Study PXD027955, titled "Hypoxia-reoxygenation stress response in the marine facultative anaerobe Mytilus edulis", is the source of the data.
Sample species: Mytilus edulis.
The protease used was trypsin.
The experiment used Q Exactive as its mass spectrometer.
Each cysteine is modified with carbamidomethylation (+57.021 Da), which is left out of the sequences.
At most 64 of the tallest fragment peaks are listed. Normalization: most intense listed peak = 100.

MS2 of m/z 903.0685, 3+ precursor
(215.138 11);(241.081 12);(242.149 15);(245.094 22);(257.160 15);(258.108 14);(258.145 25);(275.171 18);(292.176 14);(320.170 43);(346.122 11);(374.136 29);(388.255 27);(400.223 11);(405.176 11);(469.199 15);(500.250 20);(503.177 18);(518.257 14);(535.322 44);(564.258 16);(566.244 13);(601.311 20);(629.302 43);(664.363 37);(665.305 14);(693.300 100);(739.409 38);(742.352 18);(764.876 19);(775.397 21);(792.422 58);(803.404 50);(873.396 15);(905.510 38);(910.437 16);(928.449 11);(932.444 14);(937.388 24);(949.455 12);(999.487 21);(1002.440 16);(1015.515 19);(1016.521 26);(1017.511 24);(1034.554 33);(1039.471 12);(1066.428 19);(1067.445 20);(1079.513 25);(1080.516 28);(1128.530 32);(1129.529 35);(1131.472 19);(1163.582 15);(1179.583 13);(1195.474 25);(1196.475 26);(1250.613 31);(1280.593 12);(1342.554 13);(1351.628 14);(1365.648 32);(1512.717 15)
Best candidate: RYPM(+15.99)EPM(+15.99)EEFDSEEIQEFLQK, 99%
Modifications: oxidation on M4 and oxidation on M7
Calculated mass: 2706.1829 Da
Protein: Protein disulfide-isomerase (MEDL_18638, A0A8S3RB33)
Position in protein: 458-478
Taxon: Mytilus edulis
Observed mass: 2706.184 Da
Annotated peaks: {"int(IQ)": 242.149, "int(PM(+15.99))": 245.094, "y2-H2O": 257.160, "int(QE)": 258.108, "y2-NH3": 258.145, "y2": 275.171, "a2": 292.176, "b2": 320.170, "int(SEE)": 346.122, "int(PM(+15.99)E)": 374.136, "y3": 388.255, "int(QEF)": 405.176, "b7 2+": 469.199, "int(EPM(+15.99)E)": 503.177, "int(IQEF)": 518.257, "y4": 535.322, "b4": 564.258, "b5-CH4SO": 629.302, "y5": 664.363, "a5": 665.305, "b5": 693.300, "y6-NH3": 775.397, "y6": 792.422, "y7": 905.510, "b7": 937.388, "y8-NH3": 1017.511, "y8": 1034.554, "b8": 1066.428, "b9-CH4SO": 1131.472, "y9": 1163.582, "b9": 1195.474, "b9 isotope": 1196.475, "y10": 1250.613, "b10": 1342.554, "y11": 1365.648, "y12": 1512.717}
Probably mixed in: AYHEQLSVAEITNAVFEPANQM(+15.99)VK, 3+, precursor 902.45. Ions: b6 742.352, y7 803.404, b8 928.449, y8 932.444, b9 999.487, y9 1079.513, b10 1128.530